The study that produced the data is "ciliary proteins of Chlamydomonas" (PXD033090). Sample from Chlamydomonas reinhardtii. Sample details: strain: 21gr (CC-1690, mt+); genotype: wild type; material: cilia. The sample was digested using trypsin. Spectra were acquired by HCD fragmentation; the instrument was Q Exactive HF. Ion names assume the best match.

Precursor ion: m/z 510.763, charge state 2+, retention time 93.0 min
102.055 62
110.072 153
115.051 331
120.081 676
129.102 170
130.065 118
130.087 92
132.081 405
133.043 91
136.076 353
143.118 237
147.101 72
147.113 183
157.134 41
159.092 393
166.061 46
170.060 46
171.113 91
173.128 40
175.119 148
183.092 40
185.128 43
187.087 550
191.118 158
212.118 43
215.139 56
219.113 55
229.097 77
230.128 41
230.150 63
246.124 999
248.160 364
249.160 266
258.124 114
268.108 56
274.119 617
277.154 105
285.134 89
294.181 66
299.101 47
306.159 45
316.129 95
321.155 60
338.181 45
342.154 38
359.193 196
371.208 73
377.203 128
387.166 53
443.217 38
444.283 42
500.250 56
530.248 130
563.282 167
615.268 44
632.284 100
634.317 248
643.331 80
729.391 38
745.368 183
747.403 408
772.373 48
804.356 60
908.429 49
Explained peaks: [(147.113, "y1 +K"), (248.160, "y2 +T"), (377.203, "y3 +E"), (563.282, "y4 +W"), (634.317, "y5 +A"), (747.403, "y6 +L"), (274.119, "b2 +SW"), (129.102, "y1-H2O"), (130.087, "y1-NH3"), (230.150, "y2-H2O"), (359.193, "y3-H2O"), (729.391, "y6-H2O"), (246.124, "a2"), (371.208, "internal-WLA"), (387.166, "internal-AWE"), (500.250, "internal-LAWE"), (102.055, "E immonium"), (159.092, "W immonium")]
Proposed peptide: SWLAWETK (99%)
PTMs: none
Theoretical neutral mass: 1019.5076 Da
Cleavages seen: 6 of 7
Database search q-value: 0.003
From protein: Dynein-1-beta heavy chain, flagellar inner arm I1 complex (DHC10, Q9MBF8)
Residues: 2446-2453
Protein's organism: Chlamydomonas reinhardtii
Observed mass: 1019.511 Da
Order not fixed by the main ion series: S1-W2